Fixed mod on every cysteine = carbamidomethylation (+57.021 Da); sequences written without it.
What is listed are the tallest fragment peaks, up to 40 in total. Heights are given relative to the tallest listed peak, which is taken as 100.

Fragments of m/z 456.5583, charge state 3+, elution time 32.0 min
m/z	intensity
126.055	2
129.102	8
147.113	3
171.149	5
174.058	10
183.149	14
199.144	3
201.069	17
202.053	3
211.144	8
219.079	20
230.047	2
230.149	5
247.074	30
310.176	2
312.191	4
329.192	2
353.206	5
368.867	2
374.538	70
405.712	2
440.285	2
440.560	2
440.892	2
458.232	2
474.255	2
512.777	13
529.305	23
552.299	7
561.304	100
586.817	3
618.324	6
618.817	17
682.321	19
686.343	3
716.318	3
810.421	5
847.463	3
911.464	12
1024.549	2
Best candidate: MDPLTKPM[+15.9949]QYK
Confidence in the match: 0.99
Chemical formula: C60H98N14O18S2 | Precursor mass error: -6.9 ppm | From protein: Ubiquitin carboxyl-terminal hydrolase 15 (USP15, Q9Y4E8) | Species: Homo sapiens | Neutral mass: 1366.653 Da | Order not shown by the fragments: P7-Q9
Fragment ions: 129.102 -> y1-H2O | 147.113 -> y1 | 183.149 -> int PL-CO | 211.144 -> int PL | 219.079 -> a2 | 230.149 -> int TK | 247.074 -> b2 | 310.176 -> y2 | 312.191 -> int PLT | 374.538 -> y9+++ | 405.712 -> y6++ | 440.285 -> int PLTK | 512.777 -> y8++ | 529.305 -> y9-CH4SO++ | 552.299 -> y9-H2O++ | 561.304 -> y9++ | 586.817 -> y10-CH4SO++ | 618.324 -> y5-CH4SO | 618.817 -> y10++ | 682.321 -> y5 | 810.421 -> y6 | 847.463 -> y7-CH4SO | 911.464 -> y7 | 1024.549 -> y8

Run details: Taxonomy: Homo sapiens. Protease for the digest: trypsin. Spectra were acquired by HCD fragmentation.